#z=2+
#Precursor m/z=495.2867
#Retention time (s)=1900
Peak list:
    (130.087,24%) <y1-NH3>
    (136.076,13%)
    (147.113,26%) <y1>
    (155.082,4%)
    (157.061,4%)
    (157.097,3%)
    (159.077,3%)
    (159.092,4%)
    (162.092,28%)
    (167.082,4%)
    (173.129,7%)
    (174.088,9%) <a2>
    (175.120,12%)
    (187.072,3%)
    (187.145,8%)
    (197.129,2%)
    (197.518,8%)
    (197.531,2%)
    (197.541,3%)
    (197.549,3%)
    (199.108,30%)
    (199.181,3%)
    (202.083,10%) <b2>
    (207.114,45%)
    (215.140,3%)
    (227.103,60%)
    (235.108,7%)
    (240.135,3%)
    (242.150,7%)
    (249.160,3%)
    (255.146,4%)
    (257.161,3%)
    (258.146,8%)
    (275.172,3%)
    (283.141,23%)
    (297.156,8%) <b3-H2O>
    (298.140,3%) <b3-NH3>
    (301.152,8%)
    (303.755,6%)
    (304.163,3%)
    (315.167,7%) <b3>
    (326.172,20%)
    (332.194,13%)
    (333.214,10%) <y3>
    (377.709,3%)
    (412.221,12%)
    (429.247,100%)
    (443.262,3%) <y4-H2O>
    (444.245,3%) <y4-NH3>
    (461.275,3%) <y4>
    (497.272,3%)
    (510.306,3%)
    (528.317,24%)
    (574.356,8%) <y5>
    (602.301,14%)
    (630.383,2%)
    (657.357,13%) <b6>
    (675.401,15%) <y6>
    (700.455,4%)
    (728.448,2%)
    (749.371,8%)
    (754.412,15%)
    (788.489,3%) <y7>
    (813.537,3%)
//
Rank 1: NSLTLQSVK
Chance of being right: 99%
Mods: none
Formula: C42H76N12O15
Cleavages seen: 6 of 8
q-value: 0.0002
From protein: Phosphoglucomutase 2 (PGM2, A0A3Q2GWI8)
Protein positions: 35-43
Order not shown by the fragments: N1-S2, S7-V8
Likely interfering peptide: FSPEVPGQK/2 at m/z 494.76, with b2 235.11, y2 275.17, y3 332.19, y4 429.25, y5 528.32, y7 754.41

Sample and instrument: Biological source: Equus caballus. The sample: material: dental pulp of cheek tooth; extract: guanidine hydrochloride extract. Protease used: trypsin. What were the spectra measured on? Q Exactive HF.